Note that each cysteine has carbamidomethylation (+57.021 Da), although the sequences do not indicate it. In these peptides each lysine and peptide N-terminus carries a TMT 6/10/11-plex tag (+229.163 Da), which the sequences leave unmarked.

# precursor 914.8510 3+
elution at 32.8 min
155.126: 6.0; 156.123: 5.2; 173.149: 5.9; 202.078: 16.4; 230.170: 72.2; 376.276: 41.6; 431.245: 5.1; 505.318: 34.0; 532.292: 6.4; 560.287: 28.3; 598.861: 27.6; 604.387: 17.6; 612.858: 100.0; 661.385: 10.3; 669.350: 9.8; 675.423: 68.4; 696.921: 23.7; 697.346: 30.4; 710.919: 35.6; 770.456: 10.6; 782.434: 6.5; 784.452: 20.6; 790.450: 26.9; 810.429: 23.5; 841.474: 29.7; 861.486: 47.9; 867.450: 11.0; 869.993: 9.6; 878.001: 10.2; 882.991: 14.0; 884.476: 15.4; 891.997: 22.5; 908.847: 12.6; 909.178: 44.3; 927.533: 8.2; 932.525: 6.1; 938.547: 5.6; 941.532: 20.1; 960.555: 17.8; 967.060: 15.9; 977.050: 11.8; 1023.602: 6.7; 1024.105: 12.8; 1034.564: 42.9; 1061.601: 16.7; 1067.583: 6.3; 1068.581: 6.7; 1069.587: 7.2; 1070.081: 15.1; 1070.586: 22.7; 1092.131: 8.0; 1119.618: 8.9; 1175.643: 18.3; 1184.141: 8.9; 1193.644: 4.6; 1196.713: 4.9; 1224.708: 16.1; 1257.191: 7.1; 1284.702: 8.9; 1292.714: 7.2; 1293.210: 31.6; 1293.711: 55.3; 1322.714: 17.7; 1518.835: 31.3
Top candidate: GGSEHLGKPVFNTVADAVEK
Chance of being right: 99%
PTMs: only the fixed ones; Molecular formula: C114[13C]12H203N28[15N]3O36; Mass error: -0.3 ppm; Cleavages seen: 17 of 19; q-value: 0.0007; Observed mass: 2741.531 Da; Stretches of unproven order: G1-S3
Assignments: {"whole tag": 230.170, "y1": 376.276, "b3": 431.245, "y2": 505.318, "a4": 532.292, "b4": 560.287, "y3": 604.387, "b8(2+)": 612.858, "b9(2+)": 661.385, "a5": 669.350, "y4": 675.423, "b5": 697.346, "b10(2+)": 710.919, "a6": 782.434, "b11(2+)": 784.452, "y5": 790.450, "b6": 810.429, "b12(2+)": 841.474, "y6": 861.486, "b7": 867.450, "b13-18(2+)": 882.991, "b13(2+)": 891.997, "prec-18(3+)": 908.847, "prec-17(3+)": 909.178, "b14-18(2+)": 932.525, "y13(2+)": 938.547, "b14(2+)": 941.532, "y7": 960.555, "y14(2+)": 967.060, "b15(2+)": 977.050, "y15(2+)": 1023.602, "y15(2+) isotope": 1024.105, "b16(2+)": 1034.564, "y8": 1061.601, "b17(2+)": 1070.081, "b17(2+) isotope": 1070.586, "y16(2+)": 1092.131, "b18(2+)": 1119.618, "y9": 1175.643, "b19(2+)": 1184.141, "a8": 1196.713, "b8": 1224.708, "y10": 1322.714, "y12": 1518.835}

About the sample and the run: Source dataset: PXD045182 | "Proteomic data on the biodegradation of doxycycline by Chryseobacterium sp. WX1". Taxonomy: Chryseobacterium sp. P567. Experimental condition: strain: WX1; material: cells; time: 24 h; medium: doxycycline degradation medium. Digested with trypsin. MS/MS on Orbitrap Exploris 480, fragmentation by HCD.